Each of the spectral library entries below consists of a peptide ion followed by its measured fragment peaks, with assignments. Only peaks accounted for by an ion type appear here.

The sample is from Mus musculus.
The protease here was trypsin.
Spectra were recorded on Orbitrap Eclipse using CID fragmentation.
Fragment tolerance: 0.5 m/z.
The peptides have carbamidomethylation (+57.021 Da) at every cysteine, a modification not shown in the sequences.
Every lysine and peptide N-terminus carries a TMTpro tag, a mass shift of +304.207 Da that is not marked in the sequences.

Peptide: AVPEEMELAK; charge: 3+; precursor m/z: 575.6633
mz = 382.8; relInt = 0.02; ann = y4++
mz = 451.3; relInt = 0.80; ann = y1
mz = 452.3; relInt = 0.12; ann = y1 13C
mz = 475.5; relInt = 0.06; ann = b2
mz = 481.3; relInt = 0.07; ann = b6++
mz = 522.4; relInt = 0.46; ann = y2
mz = 523.5; relInt = 0.07; ann = y2 13C
mz = 545.9; relInt = 0.58; ann = b7++
mz = 602.5; relInt = 1.00; ann = b8++
mz = 635.4; relInt = 0.09; ann = y3
mz = 637.6; relInt = 0.75; ann = b9++
mz = 830.5; relInt = 0.07; ann = b5
mz = 1090.7; relInt = 0.04; ann = b7
How sure: almost certain